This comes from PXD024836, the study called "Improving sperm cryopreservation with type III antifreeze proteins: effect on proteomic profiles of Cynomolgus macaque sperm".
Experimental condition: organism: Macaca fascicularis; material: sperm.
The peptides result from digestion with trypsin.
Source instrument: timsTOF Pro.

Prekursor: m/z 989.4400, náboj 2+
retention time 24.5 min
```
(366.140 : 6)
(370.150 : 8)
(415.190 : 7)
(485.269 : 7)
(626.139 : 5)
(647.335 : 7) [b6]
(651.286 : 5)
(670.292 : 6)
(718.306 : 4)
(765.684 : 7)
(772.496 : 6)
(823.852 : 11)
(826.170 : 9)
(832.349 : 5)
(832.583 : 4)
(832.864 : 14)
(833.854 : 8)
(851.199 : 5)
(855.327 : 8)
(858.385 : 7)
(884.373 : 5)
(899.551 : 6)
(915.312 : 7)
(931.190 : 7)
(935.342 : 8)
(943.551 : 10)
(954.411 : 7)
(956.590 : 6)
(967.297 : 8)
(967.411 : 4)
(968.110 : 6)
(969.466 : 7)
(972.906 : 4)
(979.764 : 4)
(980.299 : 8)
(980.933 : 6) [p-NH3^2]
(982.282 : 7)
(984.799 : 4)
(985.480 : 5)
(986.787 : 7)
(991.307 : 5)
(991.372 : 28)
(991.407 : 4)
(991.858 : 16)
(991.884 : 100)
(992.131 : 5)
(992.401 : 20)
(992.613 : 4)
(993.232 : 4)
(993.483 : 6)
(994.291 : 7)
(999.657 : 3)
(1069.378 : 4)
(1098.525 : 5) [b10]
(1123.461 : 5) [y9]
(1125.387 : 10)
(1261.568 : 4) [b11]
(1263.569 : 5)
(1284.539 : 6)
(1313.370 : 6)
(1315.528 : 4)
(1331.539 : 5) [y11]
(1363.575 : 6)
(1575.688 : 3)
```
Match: TLTPAYHAENYSPEDNR - doubtful
Observed mass: 1976.865 Da